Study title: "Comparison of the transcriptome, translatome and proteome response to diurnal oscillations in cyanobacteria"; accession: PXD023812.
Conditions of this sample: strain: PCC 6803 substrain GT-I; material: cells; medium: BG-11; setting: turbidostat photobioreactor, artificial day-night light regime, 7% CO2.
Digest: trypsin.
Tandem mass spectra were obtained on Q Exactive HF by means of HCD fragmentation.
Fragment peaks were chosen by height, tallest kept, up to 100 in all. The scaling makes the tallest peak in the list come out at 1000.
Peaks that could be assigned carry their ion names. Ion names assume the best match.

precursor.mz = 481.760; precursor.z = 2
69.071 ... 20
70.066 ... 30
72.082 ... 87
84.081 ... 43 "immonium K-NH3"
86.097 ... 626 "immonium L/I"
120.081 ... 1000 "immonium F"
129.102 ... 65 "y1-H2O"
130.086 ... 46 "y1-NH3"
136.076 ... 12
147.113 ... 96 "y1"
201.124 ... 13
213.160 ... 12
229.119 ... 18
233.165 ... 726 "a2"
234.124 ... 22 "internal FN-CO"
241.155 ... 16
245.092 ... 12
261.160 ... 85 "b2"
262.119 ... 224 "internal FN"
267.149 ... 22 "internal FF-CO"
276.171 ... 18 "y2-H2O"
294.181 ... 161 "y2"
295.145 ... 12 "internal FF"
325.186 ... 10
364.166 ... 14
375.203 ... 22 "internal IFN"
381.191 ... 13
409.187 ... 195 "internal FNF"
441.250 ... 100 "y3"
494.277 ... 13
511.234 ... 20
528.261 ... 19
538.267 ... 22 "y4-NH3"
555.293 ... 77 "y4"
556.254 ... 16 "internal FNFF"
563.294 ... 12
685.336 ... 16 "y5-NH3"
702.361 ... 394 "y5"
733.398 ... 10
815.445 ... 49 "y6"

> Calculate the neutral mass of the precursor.
In daltons, 961.505, from (m/z − 1.00728) × 2.

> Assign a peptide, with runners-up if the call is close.
- FIFNFFK	almost certain, 99%

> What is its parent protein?
Slr1617 protein (slr1617, P72895), residues 289 to 295.

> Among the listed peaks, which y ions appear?
y1, y2, y3, y4, y5 and y6.

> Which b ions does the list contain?
b2.

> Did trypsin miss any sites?
Missed cleavages: none.